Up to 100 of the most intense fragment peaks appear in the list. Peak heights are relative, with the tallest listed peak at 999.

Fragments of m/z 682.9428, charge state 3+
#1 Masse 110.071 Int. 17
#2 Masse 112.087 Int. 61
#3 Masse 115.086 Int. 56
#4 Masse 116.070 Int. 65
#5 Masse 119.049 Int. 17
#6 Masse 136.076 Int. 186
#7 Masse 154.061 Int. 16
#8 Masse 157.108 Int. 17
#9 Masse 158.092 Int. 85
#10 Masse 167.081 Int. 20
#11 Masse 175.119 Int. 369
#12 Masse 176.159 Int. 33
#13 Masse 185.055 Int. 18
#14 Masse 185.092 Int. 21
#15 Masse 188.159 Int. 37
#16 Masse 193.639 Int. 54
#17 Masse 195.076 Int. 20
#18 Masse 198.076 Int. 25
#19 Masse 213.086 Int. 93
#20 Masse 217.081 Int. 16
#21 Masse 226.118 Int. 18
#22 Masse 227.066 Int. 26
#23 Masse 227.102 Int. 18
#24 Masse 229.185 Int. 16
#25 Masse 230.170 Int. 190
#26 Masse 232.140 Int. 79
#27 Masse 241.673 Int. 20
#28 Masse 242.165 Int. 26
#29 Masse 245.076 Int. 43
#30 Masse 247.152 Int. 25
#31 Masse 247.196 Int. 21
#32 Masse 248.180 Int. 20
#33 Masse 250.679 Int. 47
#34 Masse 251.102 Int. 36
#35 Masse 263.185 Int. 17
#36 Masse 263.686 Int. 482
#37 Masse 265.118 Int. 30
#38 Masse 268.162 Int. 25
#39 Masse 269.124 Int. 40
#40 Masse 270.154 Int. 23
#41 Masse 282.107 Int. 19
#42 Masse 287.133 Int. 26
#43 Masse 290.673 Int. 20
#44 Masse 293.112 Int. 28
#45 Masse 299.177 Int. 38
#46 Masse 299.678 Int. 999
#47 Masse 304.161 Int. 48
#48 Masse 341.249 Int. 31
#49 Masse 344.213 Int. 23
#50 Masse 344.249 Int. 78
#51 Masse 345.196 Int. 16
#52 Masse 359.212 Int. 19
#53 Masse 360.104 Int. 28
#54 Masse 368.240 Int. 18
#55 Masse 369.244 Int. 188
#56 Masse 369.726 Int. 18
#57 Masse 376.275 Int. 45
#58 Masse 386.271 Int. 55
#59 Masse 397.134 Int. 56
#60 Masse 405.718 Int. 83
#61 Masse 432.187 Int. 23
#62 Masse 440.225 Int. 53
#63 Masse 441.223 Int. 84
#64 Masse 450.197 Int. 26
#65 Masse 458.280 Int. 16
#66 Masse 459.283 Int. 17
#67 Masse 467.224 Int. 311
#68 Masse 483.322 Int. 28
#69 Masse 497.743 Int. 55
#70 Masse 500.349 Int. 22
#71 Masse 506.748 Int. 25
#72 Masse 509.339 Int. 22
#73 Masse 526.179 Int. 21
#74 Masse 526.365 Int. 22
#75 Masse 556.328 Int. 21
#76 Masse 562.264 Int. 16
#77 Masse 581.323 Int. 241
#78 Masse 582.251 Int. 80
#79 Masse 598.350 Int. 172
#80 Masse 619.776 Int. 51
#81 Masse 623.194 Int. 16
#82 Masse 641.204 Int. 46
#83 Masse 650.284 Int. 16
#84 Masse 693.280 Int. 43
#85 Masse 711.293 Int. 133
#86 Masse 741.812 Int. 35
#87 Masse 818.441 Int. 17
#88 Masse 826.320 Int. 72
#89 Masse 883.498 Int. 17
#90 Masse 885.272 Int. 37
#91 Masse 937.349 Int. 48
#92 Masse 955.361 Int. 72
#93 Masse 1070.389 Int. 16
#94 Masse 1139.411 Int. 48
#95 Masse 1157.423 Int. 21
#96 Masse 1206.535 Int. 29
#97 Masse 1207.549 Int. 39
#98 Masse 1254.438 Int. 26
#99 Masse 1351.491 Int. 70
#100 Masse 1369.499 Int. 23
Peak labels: 175.12 y1 +R; 304.16 y2 +E; 467.22 y3 +Y; 582.25 y4 +D; 711.29 y5 +E; 826.32 y6 +D; 955.36 y7 +E; 1070.39 y8 +D; 386.27 b1 +[+229.1629]-R; 193.64 b1++; 483.32 b2 +P; 242.17 b2++; 598.35 b3 +D; 299.68 b3++; 405.72 b5++ +PD; 157.11 y1-H2O; 158.09 y1-NH3; 287.13 y2-NH3; 450.20 y3-NH3; 693.28 y5-H2O; 937.35 y7-H2O; 1139.41 y9-H3PO4; 1254.44 y10-H3PO4; 1351.49 y11-H3PO4; 581.32 b3-NH3; 290.67 b3-H2O++; 440.23 b6-H3PO4++; 497.74 b7-H3PO4++; 562.26 b8-H3PO4++; 619.78 b9-H3PO4++; 741.81 b11-H3PO4++; 650.28 parent-H3PO4+++; 185.09 int. PD-CO; 213.09 int. PD; 217.08 int. DE-CO; 227.07 int. DE-H2O; 245.08 int. DE; 265.12 int. YE-CO; 293.11 int. YE; 360.10 int. DED; 112.09 immonium R-NH3; 136.08 immonium Y; 230.17 cleaved tag
Peptide: [+229.1629]-RPDPDS[+79.9663]DEDEDYER
Estimated probability: 0.99
Not ruled out: none
Mods: a TMT 6/10/11-plex tag on the N-terminus and phosphorylation on S6
Formula: C77[13C]4H121N21[15N]O38P
Error: +0.6 ppm
Matched intensity: 64%
Protein: Splicing factor 45 (RBM17, Q96I25)
Residues the ladder does not order: P4-D5

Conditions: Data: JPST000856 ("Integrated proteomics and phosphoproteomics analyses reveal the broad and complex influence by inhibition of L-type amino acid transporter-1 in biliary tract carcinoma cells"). Sample species: Homo sapiens. Peptides were produced with trypsin as the protease. The instrument was Q Exactive.